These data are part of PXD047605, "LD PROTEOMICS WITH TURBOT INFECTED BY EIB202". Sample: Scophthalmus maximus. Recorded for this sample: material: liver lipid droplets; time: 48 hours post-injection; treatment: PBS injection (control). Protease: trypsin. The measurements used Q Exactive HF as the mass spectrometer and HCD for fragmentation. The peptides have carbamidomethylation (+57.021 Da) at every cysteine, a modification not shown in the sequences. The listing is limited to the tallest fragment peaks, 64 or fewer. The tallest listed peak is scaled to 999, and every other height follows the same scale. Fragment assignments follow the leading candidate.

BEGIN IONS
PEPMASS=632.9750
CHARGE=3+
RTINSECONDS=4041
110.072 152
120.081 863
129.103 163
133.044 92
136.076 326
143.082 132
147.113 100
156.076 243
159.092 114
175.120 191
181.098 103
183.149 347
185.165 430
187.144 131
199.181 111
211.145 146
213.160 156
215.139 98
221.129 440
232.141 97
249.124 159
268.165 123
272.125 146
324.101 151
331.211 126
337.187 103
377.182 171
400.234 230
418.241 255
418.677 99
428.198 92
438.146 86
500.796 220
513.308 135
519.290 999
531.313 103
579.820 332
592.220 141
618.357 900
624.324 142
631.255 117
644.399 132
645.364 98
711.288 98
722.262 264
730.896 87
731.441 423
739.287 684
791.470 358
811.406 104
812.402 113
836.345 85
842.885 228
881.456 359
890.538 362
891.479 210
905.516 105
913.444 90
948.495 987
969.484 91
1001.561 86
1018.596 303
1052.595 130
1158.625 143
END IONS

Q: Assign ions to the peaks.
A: 175.120 (y1), 232.141 (y2), 331.211 (y3), 418.241 (y4), 519.290 (y5), 618.357 (y6), 731.441 (y7), 891.479 (y8), 948.495 (y9), 1158.625 (y11), 579.820 (y11^2+), 324.101 (b2), 438.146 (b3), 592.220 (b5), 739.287 (b6), 836.345 (b7), 400.234 (y4-18), 722.262 (b6-17), 711.288 (a6), 183.149 (internal-PI-28), 185.165 (internal-LV-28), 211.145 (internal-PI), 213.160 (internal-LV), 268.165 (internal-PIG), 428.198 (internal-PIGC), 120.081 (imm F), 133.044 (imm C(cam)), 136.076 (imm Y)

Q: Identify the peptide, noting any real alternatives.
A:
1) YCNPGFPIGCLVTSVGR (prob. 0.99)

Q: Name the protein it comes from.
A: Transmembrane 9 superfamily member (tm9sf5, A0A8D3AV47), residues 162 to 178; the same sequence is also encoded elsewhere (other genes: 2).

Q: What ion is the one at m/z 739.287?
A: Assignment for m/z 739.287: b6, i.e. the first 6 residues (YCNPGF), charge 1+.

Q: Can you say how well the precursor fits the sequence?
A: Expected m/z 632.9747; deviation +0.5 ppm.

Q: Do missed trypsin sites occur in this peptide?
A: Missed sites: 0.